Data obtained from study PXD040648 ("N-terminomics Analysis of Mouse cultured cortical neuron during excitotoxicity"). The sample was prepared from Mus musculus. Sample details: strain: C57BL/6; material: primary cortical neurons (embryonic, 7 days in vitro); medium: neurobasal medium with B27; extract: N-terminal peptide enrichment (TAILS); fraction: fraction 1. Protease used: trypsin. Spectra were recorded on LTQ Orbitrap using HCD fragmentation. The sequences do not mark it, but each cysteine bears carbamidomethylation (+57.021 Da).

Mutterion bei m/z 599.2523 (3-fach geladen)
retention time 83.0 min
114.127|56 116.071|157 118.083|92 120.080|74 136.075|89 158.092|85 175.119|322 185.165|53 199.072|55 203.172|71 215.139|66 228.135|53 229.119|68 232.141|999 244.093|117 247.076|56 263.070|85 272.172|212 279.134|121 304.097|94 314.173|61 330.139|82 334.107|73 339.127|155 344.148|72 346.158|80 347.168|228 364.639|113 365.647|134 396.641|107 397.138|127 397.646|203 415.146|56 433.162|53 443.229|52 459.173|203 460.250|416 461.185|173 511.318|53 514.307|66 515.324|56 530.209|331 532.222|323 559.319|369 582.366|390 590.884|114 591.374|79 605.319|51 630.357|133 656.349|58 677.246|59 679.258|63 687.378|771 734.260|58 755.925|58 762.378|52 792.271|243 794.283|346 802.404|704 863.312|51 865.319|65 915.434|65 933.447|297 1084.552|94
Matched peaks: nothing assigned
Plausible peptides: unassigned